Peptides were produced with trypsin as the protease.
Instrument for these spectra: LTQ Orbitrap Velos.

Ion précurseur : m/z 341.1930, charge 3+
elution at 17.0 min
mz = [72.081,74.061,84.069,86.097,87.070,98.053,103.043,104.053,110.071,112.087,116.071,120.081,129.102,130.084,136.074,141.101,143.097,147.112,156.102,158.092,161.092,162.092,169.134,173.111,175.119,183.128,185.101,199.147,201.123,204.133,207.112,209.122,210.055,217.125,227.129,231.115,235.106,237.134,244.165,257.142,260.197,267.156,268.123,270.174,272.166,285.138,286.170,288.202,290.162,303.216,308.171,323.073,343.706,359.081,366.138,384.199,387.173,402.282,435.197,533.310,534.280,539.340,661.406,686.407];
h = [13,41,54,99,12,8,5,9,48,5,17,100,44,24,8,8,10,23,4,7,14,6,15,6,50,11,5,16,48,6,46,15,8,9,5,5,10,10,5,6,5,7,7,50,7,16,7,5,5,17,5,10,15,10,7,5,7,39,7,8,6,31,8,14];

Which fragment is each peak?
175.119 = y1 +R; 303.216 = y2 +K; 402.282 = y3 +V; 539.340 = y4 +H; 270.174 = y4++; 686.407 = y5 +F; 343.706 = y5++; 158.092 = y1-NH3; 74.061 = a1; 161.092 = a2; 384.199 = int FHV; 72.081 = Imm-V; 110.071 = Imm-H; 112.087 = Imm-R-NH3; 120.081 = Imm-F

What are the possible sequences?
- TSFFHVKR | 90%

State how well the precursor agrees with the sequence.
The deviation from the calculated m/z of 341.1908 is +6.5 ppm.

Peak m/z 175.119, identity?
m/z 175.119 is identified as y1, representing the last residue (R), charge 1+.

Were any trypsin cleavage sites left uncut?
1, after K7.